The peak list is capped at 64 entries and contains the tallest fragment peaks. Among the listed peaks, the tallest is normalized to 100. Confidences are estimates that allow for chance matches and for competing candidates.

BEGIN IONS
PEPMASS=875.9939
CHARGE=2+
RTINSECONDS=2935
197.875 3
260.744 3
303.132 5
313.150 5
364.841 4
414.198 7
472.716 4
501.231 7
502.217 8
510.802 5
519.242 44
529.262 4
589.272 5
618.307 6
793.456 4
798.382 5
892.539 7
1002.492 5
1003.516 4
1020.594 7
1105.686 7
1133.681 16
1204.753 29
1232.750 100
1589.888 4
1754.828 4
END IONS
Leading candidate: RAAPIGIGGVQIVPTNTS
Confidence in the match: good
Formula: C76H131N23O24
Cleavages seen: 4 of 17
Protein's organism: Ferrimicrobium acidiphilum
Measured neutral mass: 1749.973 Da
Cleavage: one end was not made by the enzyme
Identified fragments: {"y3-H2O": 303.132, "internal-PTN": 313.150, "internal-PTNT": 414.198, "y5-H2O": 501.231, "y5-NH3": 502.217, "b11^2": 510.802, "y5": 519.242, "y6": 618.307, "b10": 892.539, "b11": 1020.594, "a12": 1105.686, "b12": 1133.681, "a13": 1204.753, "b13": 1232.750}

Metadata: Taxonomy: Ferrimicrobium acidiphilum DSM 19497. The digesting enzyme was trypsin. Instrument = Orbitrap Fusion; fragmentation = HCD.